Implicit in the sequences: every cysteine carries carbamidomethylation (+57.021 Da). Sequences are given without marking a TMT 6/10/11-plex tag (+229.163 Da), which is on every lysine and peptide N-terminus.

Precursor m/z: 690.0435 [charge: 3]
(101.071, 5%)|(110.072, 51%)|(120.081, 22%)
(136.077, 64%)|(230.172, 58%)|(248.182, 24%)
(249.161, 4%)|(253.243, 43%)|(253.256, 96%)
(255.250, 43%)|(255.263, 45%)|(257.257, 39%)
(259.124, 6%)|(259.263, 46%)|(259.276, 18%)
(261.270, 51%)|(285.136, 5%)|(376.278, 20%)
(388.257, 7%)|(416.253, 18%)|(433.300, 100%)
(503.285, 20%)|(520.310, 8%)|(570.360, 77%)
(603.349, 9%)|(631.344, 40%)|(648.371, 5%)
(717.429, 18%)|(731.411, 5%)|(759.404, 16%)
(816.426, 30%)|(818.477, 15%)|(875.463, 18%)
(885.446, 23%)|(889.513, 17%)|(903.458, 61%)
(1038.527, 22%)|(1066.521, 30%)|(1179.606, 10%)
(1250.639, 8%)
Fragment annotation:
- 433.300: y_2
- 570.360: y_3
- 136.077: immonium Y
- 903.458: b_6
- 230.172: whole tag
- 110.072: immonium H
- 631.344: b_3
- 816.426: b_5
- 1066.521: b_7
- 885.446: b_6-H2O
- 120.081: immonium F
- 1038.527: a_7
- 503.285: b_2
- 376.278: y_1
- 717.429: y_4
- 875.463: a_6
- 416.253: b_1
- 889.513: y_6
- 759.404: b_4
- 818.477: y_5
- 1179.606: b_8
- 603.349: a_3
- 1250.639: b_9
- 388.257: a_1
- 285.136: int. FH
- 731.411: a_4
- 101.071: immonium Q
Proposed peptides:
* WSQQGSYLATFHGK [almost certain]
PTMs: only the fixed ones
Calculated monoisotopic mass: 2067.0944 Da
Precursor mass error: +6.9 ppm
Bonds covered: 13 of 13
Source protein: Eukaryotic translation initiation factor 3 subunit B (MGAL_10B008945, A0A8B6GEQ8)
Organism: Mytilus galloprovincialis
Residues whose order the peaks leave open: none

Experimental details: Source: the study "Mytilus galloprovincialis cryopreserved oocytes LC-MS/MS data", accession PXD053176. Sample organism: Mytilus galloprovincialis. Sample details: material: oocytes; multiplexed conditions: seawater control, DMSO 1.5 M, ethylene glycol 1.5 M, each cryoprotectant with flash freezing or monitored slow freezing; fraction: 8. Digest: trypsin. MS used: LTQ Orbitrap Elite.